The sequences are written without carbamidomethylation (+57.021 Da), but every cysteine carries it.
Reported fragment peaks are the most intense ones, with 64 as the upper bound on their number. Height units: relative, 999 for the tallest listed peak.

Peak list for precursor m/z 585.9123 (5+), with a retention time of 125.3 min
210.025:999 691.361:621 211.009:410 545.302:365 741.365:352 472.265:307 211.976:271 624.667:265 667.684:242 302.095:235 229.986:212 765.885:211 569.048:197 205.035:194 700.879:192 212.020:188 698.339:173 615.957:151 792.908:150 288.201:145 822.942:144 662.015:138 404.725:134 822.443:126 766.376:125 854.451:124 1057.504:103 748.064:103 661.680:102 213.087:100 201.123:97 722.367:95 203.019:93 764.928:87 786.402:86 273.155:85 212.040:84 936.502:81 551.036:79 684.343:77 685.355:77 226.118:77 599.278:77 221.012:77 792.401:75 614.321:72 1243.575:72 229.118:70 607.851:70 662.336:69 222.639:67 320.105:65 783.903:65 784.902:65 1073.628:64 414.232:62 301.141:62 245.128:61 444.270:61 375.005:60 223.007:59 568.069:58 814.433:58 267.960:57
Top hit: ARPFPDGLAEDIDKGEVSARQELKQR
Confidence: strong, 90%
Also possible: n/a
Elemental formula: C125H205N39O42; Calculated monoisotopic mass: 2924.5104 Da; Intensity explained: 31%; Bond coverage: 11 of 25; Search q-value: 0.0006; Source protein: Elongation factor 2 (EEF2, P13639); Taxon: Homo sapiens; Residues whose order the peaks leave open: A1-F4, D11-I12, G15-E16, V17-R26
Peak identities: y10^2 (607.851) | y12^2 (700.879) | y13^2 (764.928) | y14^2 (822.443) | y16^2 (936.502) | y16^3 (624.667) | y17^3 (667.684) | y18^3 (691.361) | y20^3 (748.064) | y21^3 (786.402) | b4 (472.265) | b6 (684.343) | b7 (741.365) | b8 (854.451) | a4 (444.270) | int. IDKG (414.232) | y14^2+i (822.942)

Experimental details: Species listed for the study: Homo sapiens and Mus musculus. Proteins were digested with trypsin. Source instrument: Q Exactive.